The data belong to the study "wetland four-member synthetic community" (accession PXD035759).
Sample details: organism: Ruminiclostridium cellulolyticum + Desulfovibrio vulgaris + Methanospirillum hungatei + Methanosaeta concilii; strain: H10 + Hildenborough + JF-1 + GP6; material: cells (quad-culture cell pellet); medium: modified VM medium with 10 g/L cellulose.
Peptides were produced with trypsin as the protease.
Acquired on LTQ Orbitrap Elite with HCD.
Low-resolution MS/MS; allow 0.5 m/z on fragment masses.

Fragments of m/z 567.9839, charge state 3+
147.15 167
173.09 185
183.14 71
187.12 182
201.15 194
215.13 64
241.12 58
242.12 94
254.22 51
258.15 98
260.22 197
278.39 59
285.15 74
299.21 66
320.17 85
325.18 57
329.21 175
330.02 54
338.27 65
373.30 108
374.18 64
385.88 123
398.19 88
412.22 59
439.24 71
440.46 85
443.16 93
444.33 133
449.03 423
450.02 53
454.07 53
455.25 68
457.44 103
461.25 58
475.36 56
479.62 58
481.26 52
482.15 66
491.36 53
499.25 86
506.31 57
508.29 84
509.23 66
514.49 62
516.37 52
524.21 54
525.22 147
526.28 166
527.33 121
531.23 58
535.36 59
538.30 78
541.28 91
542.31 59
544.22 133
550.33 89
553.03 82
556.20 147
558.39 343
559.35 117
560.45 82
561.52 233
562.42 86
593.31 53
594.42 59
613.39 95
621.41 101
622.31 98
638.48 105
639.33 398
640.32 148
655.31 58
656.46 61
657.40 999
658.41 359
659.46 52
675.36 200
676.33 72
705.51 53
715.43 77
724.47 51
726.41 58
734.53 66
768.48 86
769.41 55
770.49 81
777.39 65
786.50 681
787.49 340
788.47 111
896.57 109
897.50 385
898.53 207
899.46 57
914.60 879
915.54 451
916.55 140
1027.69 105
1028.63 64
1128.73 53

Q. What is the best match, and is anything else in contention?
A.
* ISAGSGTTIQEVNALLK 99%

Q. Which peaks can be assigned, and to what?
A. y(1) +K at 147.15, y(2) +L at 260.22, y(3) +L at 373.30, y(3)(2+) at 187.12, y(4) +A at 444.33, y(5) +N at 558.39, y(6) +V at 657.40, y(7) +E at 786.50, y(8) +Q at 914.60, y(9) +I at 1027.69, y(10) +T at 1128.73, b(2) +IS at 201.15, b(4) +AG at 329.21, b(8) at 675.36, b(8)(2+) at 338.27, y(7)-H2O at 768.48, y(8)-H2O at 896.57, y(8)-NH3 at 897.50, b(2)-H2O at 183.14, b(3)-H2O at 254.22, b(5)-H2O at 398.19, b(6)-H2O at 455.25, b(9)-H2O(2+) at 385.88, a(2) at 173.09, y(5) M+1 at 559.35, y(6) M+1 at 658.41, b(8) M+1 at 676.33, y(7)-H2O M+1 at 769.41, y(7) M+1 at 787.49, y(8) M+1 at 915.54, y(9) M+1 at 1028.63

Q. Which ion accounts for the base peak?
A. The peak at m/z 657.40 is the ion y(6), which here means the last 6 residues (VNALLK), charge 1+.